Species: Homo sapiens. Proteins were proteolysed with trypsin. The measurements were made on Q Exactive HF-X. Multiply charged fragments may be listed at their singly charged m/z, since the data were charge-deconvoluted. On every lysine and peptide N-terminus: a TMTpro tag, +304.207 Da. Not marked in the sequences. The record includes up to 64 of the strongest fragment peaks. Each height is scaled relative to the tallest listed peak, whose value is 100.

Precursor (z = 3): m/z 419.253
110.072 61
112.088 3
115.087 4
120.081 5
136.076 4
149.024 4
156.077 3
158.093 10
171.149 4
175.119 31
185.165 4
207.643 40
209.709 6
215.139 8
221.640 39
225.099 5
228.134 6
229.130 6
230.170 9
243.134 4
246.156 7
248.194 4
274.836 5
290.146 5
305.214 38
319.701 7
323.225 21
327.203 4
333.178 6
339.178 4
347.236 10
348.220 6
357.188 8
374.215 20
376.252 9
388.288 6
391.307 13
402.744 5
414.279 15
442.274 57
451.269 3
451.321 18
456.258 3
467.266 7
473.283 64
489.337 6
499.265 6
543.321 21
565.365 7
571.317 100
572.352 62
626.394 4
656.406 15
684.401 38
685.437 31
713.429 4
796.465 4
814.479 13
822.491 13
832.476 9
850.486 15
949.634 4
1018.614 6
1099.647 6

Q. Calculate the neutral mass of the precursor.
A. Result 1254.737 Da; calc: (m/z − 1.00728) × 3.

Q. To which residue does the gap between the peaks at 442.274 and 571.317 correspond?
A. Here the gap is 129.043, a match for glutamate (E) with its residue mass of 129.043.

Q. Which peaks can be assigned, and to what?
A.
| m/z | ion |
|---|---|
| 110.072 | Imm-H |
| 112.088 | Imm-R-NH3 |
| 158.093 | y1-NH3 |
| 175.119 | y1 |
| 215.139 | int. EL-CO |
| 221.640 | b1 2+ |
| 228.134 | int. VQ |
| 229.130 | y2-NH3 |
| 243.134 | int. EL |
| 246.156 | y2 |
| 305.214 | whole tag |
| 327.203 | int. VVQ |
| 357.188 | y3-NH3 |
| 374.215 | y3 |
| 414.279 | a1 |
| 442.274 | b1 |
| 456.258 | y4-NH3 |
| 473.283 | y4 |
| 543.321 | a2 |
| 571.317 | b2 |
| 572.352 | y5 |
| 656.406 | a3 |
| 684.401 | b3 |
| 685.437 | y6 |
| 796.465 | y7-H2O |
| 814.479 | y7 |

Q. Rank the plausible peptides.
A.
#1 HELVVQAR - confident, 99%

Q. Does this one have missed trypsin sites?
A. No.